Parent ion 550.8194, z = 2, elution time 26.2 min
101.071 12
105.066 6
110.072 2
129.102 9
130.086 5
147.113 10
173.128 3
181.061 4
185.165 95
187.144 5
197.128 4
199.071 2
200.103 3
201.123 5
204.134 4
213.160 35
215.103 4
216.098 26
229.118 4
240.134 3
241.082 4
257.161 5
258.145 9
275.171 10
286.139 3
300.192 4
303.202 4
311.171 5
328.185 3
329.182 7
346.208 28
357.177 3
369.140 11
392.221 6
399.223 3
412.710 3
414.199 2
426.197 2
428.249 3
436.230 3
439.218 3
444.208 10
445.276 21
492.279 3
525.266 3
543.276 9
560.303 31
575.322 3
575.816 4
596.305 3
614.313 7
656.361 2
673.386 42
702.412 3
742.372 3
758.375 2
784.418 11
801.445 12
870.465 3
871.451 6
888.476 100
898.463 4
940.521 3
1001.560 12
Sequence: VLSQIDVAQK 99%
Molecular formula: C48H85N13O16 | Precursor error: +0.5 ppm | Intensity explained: 85% | Backbone bonds with an ion: 9 of 9 | Source protein: Dystrophin (DMD, P11532) | Residues: 1440-1449 | Residues the ladder does not order: none
Assigned peaks: 101.07 [immonium Q], 129.10 [y1-H2O], 130.09 [y1-NH3], 147.11 [y1], 173.13 [internal LS-CO], 185.17 [a2], 200.10 [internal AQ], 201.12 [internal LS], 213.16 [b2], 215.10 [internal DV], 216.10 [internal SQ], 229.12 [internal ID], 257.16 [y2-H2O], 258.15 [y2-NH3], 275.17 [y2], 286.14 [internal DVA], 300.19 [b3], 328.19 [internal IDV], 329.18 [y3-NH3], 346.21 [y3], 357.18 [internal QID], 392.22 [y7-H2O^2], 399.22 [internal IDVA], 414.20 [internal DVAQ], 428.25 [b4], 436.23 [y8-NH3^2], 444.21 [internal SQID], 445.28 [y4], 492.28 [y9-H2O^2], 543.28 [y5-NH3], 560.30 [y5], 656.36 [b6], 673.39 [y6], 784.42 [y7-NH3], 801.45 [y7], 870.47 [y8-H2O], 871.45 [y8-NH3], 888.48 [y8], 1001.56 [y9]

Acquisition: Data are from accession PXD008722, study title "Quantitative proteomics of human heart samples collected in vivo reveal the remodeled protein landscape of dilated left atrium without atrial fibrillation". Species sampled: Homo sapiens. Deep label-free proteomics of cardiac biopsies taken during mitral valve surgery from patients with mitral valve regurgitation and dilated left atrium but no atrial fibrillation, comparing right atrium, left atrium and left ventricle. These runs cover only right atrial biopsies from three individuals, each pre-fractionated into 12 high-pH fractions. The sample: material: right atrium biopsy; clinical group: mitral valve regurgitation; fraction: 1. The protease used was trypsin. Tandem mass spectra were obtained on Q Exactive by means of HCD fragmentation.